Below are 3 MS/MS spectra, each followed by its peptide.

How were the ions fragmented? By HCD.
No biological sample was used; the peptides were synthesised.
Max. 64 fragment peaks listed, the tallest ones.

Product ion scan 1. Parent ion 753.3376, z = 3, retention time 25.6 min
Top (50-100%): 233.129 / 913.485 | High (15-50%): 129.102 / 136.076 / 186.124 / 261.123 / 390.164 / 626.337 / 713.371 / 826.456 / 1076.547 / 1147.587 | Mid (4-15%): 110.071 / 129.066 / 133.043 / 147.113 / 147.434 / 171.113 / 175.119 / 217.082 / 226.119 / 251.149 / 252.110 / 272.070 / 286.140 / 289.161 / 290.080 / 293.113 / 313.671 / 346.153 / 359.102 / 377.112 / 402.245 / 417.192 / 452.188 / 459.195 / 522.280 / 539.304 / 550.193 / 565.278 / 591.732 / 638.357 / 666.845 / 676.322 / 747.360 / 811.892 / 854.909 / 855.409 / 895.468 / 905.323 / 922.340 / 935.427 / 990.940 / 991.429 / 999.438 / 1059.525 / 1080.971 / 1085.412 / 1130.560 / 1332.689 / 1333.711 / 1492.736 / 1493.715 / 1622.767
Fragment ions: 110.07 [imm H]; 133.04 [imm C(cam)]; 136.08 [imm Y]; 175.12 [y1]; 186.12 [int. GK]; 217.08 [int. SE]; 233.13 [a2]; 251.15 [int. HL]; 261.12 [b2]; 272.07 [int. EC[+57.0215]-H2O]; 289.16 [y2]; 290.08 [int. EC[+57.0215]]; 293.11 [int. YE]; 313.67 [y5^2+]; 346.15 [int. C[+57.0215]GK]; 359.10 [int. EC[+57.0215]S-H2O]; 377.11 [int. EC[+57.0215]S]; 390.16 [b3]; 402.25 [y3]; 417.19 [int. C[+57.0215]GKA]; 522.28 [y4-NH3]; 539.30 [y4]; 550.19 [b4]; 591.73 [b10^2+]; 626.34 [y5]; 666.85 [y12^2+]; 713.37 [y6]; 826.46 [y7]; 854.91 [y15^2+]; 855.41 [y15^2+ 13C]; 895.47 [y8-H2O]; 913.49 [y8]; 990.94 [y17-NH3^2+]; 999.44 [y17^2+]; 1059.53 [y9-NH3]; 1076.55 [y9]; 1080.97 [y18^2+]; 1130.56 [y10-NH3]; 1147.59 [y10]; 1332.69 [y12]; 1492.74 [y13]
Proposed sequence: PYEC[+57.0215]SEC[+57.0215]GKAYSLSSHLNR
Probability correct: 0.99
Elemental formula: C94H144N28O33S2; Backbone bonds with an ion: 16 of 18; Residues the ladder does not order: S5-E6, G8-K9

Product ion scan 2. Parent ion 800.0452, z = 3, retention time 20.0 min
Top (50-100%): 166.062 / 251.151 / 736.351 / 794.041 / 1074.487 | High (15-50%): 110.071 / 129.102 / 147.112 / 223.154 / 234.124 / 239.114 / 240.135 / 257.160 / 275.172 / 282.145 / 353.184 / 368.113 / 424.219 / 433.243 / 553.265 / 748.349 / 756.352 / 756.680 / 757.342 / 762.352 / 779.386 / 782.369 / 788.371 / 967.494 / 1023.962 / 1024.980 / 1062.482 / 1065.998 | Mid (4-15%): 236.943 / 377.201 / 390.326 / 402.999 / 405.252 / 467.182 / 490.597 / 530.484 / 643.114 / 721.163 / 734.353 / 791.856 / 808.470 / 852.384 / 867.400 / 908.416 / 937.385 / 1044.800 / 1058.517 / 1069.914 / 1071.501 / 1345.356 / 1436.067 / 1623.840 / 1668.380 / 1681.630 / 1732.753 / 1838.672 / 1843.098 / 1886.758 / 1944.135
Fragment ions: 110.07 [imm H]; 129.10 [y1-H2O]; 147.11 [y1]; 223.15 [a2]; 251.15 [b2]; 257.16 [y2-H2O]; 275.17 [y2]; 794.04 [parent-H2O^3+]; 967.49 [y8]; 1023.96 [y17^2+]; 1062.48 [b18^2+]; 1066.00 [y18-NH3^2+]; 1074.49 [y18^2+]; 1732.75 [y14]
Proposed sequence: IHTGEKPYEC[+57.0215]SEC[+57.0215]GKTFVQK
Probability correct: 0.90
Elemental formula: C103H160N28O34S2; Backbone bonds with an ion: 6 of 19; Residues the ladder does not order: I1-H2, G4-K6, P7-E12, C13-V18

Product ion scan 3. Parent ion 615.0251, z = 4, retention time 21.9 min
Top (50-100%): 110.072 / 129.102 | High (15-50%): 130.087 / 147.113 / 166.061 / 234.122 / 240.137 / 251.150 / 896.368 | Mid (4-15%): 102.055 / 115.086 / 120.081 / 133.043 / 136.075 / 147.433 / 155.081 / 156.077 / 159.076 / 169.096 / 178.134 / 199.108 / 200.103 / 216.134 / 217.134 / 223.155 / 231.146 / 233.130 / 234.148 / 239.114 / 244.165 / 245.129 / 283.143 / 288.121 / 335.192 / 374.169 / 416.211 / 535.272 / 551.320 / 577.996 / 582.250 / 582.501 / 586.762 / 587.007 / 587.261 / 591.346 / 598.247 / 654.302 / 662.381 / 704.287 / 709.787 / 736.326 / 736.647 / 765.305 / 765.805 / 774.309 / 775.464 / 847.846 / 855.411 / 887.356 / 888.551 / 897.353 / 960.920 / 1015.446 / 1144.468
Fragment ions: 102.06 [imm E]; 110.07 [imm H]; 120.08 [imm F]; 129.10 [y1-H2O]; 130.09 [y1-NH3]; 133.04 [imm C(cam)]; 147.11 [y1]; 216.13 [y2-H2O]; 223.16 [a2]; 234.15 [y2]; 251.15 [b2]; 288.12 [int. TGE]; 335.19 [y3]; 374.17 [int. PFE]; 709.79 [y11^2+]; 736.33 [y18^3+]; 765.31 [y12-H2O^2+]; 765.81 [y12-NH3^2+]; 774.31 [y12^2+]; 847.85 [y13^2+]; 855.41 [y7]; 887.36 [y14-H2O^2+]; 896.37 [y14^2+]; 1015.45 [y8]
Proposed sequence: IHTGEKPFEC[+57.0215]NEC[+57.0215]GRC[+57.0215]FTSK
Probability correct: 0.99
Elemental formula: C102H157N31O34S3; Backbone bonds with an ion: 10 of 19; Residues the ladder does not order: I1-H2, T3-K6, C10-E12, G14-F17